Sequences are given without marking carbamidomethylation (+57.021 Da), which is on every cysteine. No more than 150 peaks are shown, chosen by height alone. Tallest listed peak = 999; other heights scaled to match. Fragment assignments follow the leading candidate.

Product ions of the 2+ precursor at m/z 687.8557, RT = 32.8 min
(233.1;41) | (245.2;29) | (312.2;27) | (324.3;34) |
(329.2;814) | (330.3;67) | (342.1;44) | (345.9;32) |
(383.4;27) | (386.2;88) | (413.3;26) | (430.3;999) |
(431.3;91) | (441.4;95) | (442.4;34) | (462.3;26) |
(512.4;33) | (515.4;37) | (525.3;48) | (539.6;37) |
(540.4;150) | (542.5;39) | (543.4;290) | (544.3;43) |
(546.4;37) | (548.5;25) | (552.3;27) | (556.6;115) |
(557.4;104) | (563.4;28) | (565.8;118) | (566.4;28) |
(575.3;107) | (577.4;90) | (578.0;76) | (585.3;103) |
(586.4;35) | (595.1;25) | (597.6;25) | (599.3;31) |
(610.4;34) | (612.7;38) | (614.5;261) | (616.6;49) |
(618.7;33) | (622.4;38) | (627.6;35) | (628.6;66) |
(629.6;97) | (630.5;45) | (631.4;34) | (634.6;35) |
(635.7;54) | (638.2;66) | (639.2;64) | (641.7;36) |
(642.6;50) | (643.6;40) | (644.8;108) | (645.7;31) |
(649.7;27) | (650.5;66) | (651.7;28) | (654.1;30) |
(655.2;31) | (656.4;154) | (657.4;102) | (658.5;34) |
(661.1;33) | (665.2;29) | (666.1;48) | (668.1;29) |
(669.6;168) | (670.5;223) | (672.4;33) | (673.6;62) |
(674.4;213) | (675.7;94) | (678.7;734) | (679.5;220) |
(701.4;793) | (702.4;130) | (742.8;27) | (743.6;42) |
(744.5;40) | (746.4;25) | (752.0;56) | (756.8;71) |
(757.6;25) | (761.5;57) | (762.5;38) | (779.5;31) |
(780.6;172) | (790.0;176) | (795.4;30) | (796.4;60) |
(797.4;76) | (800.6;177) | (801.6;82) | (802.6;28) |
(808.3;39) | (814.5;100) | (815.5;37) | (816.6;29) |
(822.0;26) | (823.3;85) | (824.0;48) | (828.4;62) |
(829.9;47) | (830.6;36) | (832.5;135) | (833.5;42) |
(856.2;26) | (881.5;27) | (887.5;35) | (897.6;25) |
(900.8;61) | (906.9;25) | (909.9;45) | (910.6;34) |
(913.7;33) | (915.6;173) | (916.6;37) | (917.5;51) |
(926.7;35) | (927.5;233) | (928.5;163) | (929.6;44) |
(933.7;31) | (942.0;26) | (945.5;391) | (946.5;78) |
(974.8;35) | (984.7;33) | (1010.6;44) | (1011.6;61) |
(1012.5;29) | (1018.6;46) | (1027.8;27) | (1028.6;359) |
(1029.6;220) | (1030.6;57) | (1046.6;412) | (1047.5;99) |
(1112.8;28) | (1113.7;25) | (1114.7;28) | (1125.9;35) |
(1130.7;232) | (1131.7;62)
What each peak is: y3 329.2, y4 430.3, y5 543.4, y6 614.5, y7 701.4, y8 800.6, y9 915.6, y11 1130.7, y11^2+ 565.8, b2 245.2, b5 575.3, b6 674.4, b8 832.5, b9 945.5, b10 1046.6, y3-NH3 312.2, y9-H2O 897.6, y10-H2O 1011.6, b6-H2O 656.4, b8-H2O 814.5, b9-H2O 927.5, b10-H2O 1028.6, prec-H2O^2+ 678.7, y4 iso1 431.3, y5 iso1 544.3, y7 iso1 702.4, y8 iso1 801.6, b8 iso1 833.5, y9 iso1 916.6, b9 iso1 946.5, b10 iso1 1047.5, y11 iso1 1131.7
First choice: LMTNDVSALTPGR (confident, 99%)
Chemical formula: C57H99N17O20S | Monoisotopic mass: 1373.6973 Da | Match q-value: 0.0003 | Source protein: Aminomethyltransferase (gcvT, P54378) | Protein positions: 69-81 | Protein's organism: Bacillus subtilis | Order not shown by the fragments: L1-M2, T3-N4, P11-R13

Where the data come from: Source organism: Bacillus subtilis subsp. subtilis str. 168. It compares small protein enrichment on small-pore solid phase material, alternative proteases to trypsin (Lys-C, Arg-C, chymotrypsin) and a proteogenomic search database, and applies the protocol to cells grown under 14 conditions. Experimental condition: strain: 168 trp+; material: cells (intracellular proteins); extract: Arg-C digest; method: LTQ Orbitrap Elite, CID. The proteins were cleaved with trypsin. Which fragmentation method? CID. Fragment tolerance: 0.5 m/z.